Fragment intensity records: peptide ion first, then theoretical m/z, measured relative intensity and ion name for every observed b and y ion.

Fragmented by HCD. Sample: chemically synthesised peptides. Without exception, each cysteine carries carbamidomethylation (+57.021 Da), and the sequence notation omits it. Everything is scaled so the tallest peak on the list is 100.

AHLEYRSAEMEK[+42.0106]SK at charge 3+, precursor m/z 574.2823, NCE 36
147.11 16 y1+
209.10 94 b2+
234.14 27 y2+
322.19 13 b3+
404.25 16 y3+
451.23 4 b4+
529.26 5 b9++
533.29 6 y4+
635.81 35 y10++
659.30 3 b11++
664.33 8 y5+
700.33 40 y11++
756.87 100 y12++
793.38 3 y6+
825.40 4 y13++
951.45 6 y8+
1057.51 3 b9+
1317.59 1 b11+

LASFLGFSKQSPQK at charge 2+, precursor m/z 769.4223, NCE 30
147.11 12 y1+
185.13 20 b2+
272.16 22 b3+
419.23 17 b4+
503.77 7 y9++
532.31 7 b5+
560.31 12 y10++
633.85 10 y11++
677.36 26 y12++
712.88 18 y13++
715.41 6 y6+
736.40 5 b7+
802.44 26 y7+
949.51 22 y8+
1006.53 100 y9+
1119.62 35 y10+
1266.68 5 y11+
1353.72 10 y12+

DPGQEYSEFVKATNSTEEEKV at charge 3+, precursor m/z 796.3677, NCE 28
118.09 8 y1+
213.09 53 b2+
246.18 66 y2+
270.11 49 b3+
375.22 22 y3+
398.17 73 b4+
504.27 12 y4+
527.21 53 b5+
618.31 39 y11++
633.31 8 y5+
667.84 8 y12++
690.27 23 b6+
734.36 13 y6+
741.38 21 y13++
777.30 8 b7+
805.90 18 y14++
821.39 19 y7+
849.42 62 y15++
906.35 18 b8+
930.95 91 y16++
935.43 23 y8+
995.47 100 y17++
1036.48 33 y9+
1053.42 14 b9+
1059.50 19 y18++
1088.01 67 y19++
1107.52 49 y10+
1152.48 15 b10+
1235.61 18 y11+
1334.68 6 y12+

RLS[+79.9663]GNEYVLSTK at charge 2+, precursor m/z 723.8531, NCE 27
147.11 41 y1+
248.16 61 y2+
270.19 33 b2+
335.19 100 y3+
437.19 10 b3+
448.28 56 y4+
450.68 16 b7++
500.22 24 b8++
547.34 19 y5+
556.76 7 b9++
710.41 17 y6+
737.30 26 b6+
839.45 5 y7+
900.36 41 b7+
999.43 82 b8+
1010.52 50 y9+
1112.51 58 b9+
1177.51 17 y10+
1199.55 8 b10+
1300.59 9 b11+

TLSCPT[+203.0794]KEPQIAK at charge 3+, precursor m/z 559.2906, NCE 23
147.11 2 y1+
215.14 30 b2+
218.15 5 y2+
302.17 1 b3+
462.20 1 b4+
556.35 9 y5+
607.83 5 y9++
687.85 5 y10++
731.37 100 y11++
787.91 2 y12++

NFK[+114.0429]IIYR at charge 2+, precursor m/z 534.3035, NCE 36
175.12 20 y1+
262.12 4 b2+
338.18 28 y2+
403.75 5 y5++
451.27 48 y3+
477.28 10 y6++
504.26 11 b3+
564.35 100 y4+
617.34 2 b4+
806.49 70 y5+
953.56 11 y6+